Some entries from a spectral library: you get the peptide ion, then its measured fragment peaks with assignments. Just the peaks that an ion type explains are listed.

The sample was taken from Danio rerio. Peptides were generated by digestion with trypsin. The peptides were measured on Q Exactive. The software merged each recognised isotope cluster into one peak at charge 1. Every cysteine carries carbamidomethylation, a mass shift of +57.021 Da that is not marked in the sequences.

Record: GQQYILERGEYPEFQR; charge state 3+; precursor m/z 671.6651
'1699.840': 999 (y13), '1827.899': 895 (y14), '1423.696': 583 (y11), '1536.777': 537 (y12)
'1810.876': 322 (y14-NH3), '676.340': 313 (y5), '186.087': 292 (b2), '169.061': 219 (b2-NH3)
'136.076': 215 (imm. Y), '1809.885': 171 (y14-H2O), '101.071': 140 (imm. Q), '1181.565': 124 (y9)
'175.119': 101 (y1), '839.406': 99 (y6), '314.145': 92 (b3), '1310.607': 90 (y10)
'450.245': 87 (y3), '1025.465': 82 (y8), '297.119': 73 (b3-NH3), '264.134': 46 (int QY-CO)
'120.081': 45 (imm. F), '579.284': 39 (y4), '227.103': 27 (int PE), '158.092': 27 (a2)
'659.319': 26 (y5-NH3), '477.209': 19 (b4), '582.771': 18 (y9-NH3++), '292.129': 17 (int QY)
'1174.578': 16 (b10)
Estimated probability: 99%

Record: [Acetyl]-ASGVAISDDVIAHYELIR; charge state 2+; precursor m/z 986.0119
'1430.722': 999 (y12), '357.177': 891 (b4), '428.213': 751 (b5), '258.108': 648 (b3)
'1614.844': 457 (y14), '1971.011': 415 (parent), '240.098': 352 (b3-H2O), '901.489': 337 (y7)
'1543.809': 282 (y13), '1014.573': 239 (y8), '830.451': 220 (y6), '329.181': 197 (a4)
'1228.671': 171 (y10), '1343.694': 158 (y11), '541.297': 155 (b6), '693.395': 141 (y5)
'175.119': 121 (y1), '1113.645': 116 (y9), '315.166': 116 (int SGVA), '1857.959': 78 (y17)
'183.076': 73 (b2-H2O), '772.407': 72 (y13++), '401.287': 65 (y3), '129.102': 64 (int GV-CO)
'530.328': 58 (y4), '136.075': 48 (imm. Y), '244.129': 45 (int SGV), '110.072': 43 (imm. H)
'157.133': 38 (int AI-CO), '201.123': 35 (int IS), '209.103': 33 (int AH), '114.055': 32 (b1)
'1770.930': 32 (y16), '318.093': 30 (int SDD), '228.134': 28 (int GVA), '628.328': 26 (b7)
'339.166': 23 (b4-H2O), '1713.898': 23 (y15), '201.087': 22 (b2), '288.202': 21 (y2)
'417.162': 21 (int SDDV), '185.128': 20 (int AI), '157.097': 19 (int GV), '102.055': 17 (imm. E)
Estimated probability: 99%

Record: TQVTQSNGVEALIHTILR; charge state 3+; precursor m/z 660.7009
'230.113': 999 (b2), '639.394': 354 (y5), '1065.637': 342 (y9), '1651.910': 268 (y15)
'1422.805': 259 (y13), '936.600': 204 (y8), '1750.977': 194 (y16), '752.477': 181 (y6)
'1532.842': 175 (y14-H2O), '329.181': 172 (b3), '1221.727': 157 (y11), '502.334': 122 (y4)
'865.561': 110 (y7), '201.123': 73 (int VT), '212.103': 68 (b2-H2O), '175.119': 66 (y1)
'101.071': 66 (imm. Q), '1633.891': 65 (y15-H2O), '1335.768': 55 (y12), '775.934': 49 (y14++)
'311.169': 46 (b3-H2O), '202.119': 45 (a2), '173.128': 44 (int VT-CO), '1164.712': 43 (y10)
'110.072': 41 (imm. H), '312.155': 40 (b3-NH3), '259.104': 39 (int SNG), '157.133': 38 (int AL-CO)
'288.202': 37 (y2), '412.220': 35 (b4-H2O), '183.113': 33 (int VT-H2O), '102.056': 31 (imm. E)
'185.128': 31 (int AL), '401.284': 30 (y3)
Estimated probability: 99%

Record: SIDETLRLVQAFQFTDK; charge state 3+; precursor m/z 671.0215
'173.128': 999 (a2), '1810.931': 792 (y15), '120.081': 169 (imm. F), '201.123': 153 (b2)
'1695.907': 134 (y14), '1566.864': 117 (y13), '1792.912': 110 (y15-H2O), '147.113': 97 (y1)
'262.140': 87 (y2), '363.188': 86 (y3), '510.256': 79 (y4), '129.102': 75 (y1-H2O)
'785.384': 62 (y6), '856.416': 61 (y7), '984.481': 55 (y8), '1465.814': 52 (y12)
'130.086': 49 (y1-NH3), '928.514': 41 (b8), '316.150': 40 (b3), '101.071': 40 (imm. Q)
'276.134': 38 (int FQ), '967.450': 35 (y8-NH3), '638.312': 34 (y5), '245.077': 32 (int DE)
'815.422': 29 (b7), '621.288': 26 (y5-NH3), '229.117': 21 (int ID), '215.139': 18 (int TL)
'408.218': 18 (b7++), '217.082': 17 (int TD), '346.126': 15 (int DET), '966.465': 14 (y8-H2O)
'839.944': 13 (y14-NH3++), '244.130': 13 (y2-H2O), '102.055': 12 (imm. E), '187.144': 11 (int TL-CO)
'492.244': 11 (y4-H2O)
Estimated probability: 99%

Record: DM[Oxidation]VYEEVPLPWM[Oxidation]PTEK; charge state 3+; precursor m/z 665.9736
'904.421': 999 (y7), '840.422': 350 (y7-CH4SO), '183.149': 247 (int PL-CO), '263.070': 235 (b2)
'136.076': 201 (imm. Y), '362.137': 183 (b3), '129.102': 174 (y1-H2O), '147.113': 171 (y1)
'783.285': 144 (b6), '102.055': 138 (imm. E), '882.347': 125 (b7), '431.173': 113 (int PWM[Oxidation])
'211.144': 110 (int PL), '130.087': 109 (y1-NH3), '422.156': 93 (int YEE), '557.288': 75 (y5-CH4SO)
'284.140': 71 (int PW), '159.092': 64 (imm. W), '1114.547': 62 (y9), '807.367': 60 (y6)
'293.113': 50 (int YE), '525.199': 49 (b4), '654.240': 38 (b5), '621.290': 38 (y5)
'199.107': 36 (int PT), '456.246': 36 (y4-H2O), '258.146': 34 (y2-H2O), '719.289': 31 (b6-CH4SO)
'181.097': 31 (int PT-H2O), '1050.554': 30 (y9-CH4SO), '229.118': 29 (y4-NH3++)
Estimated probability: 99%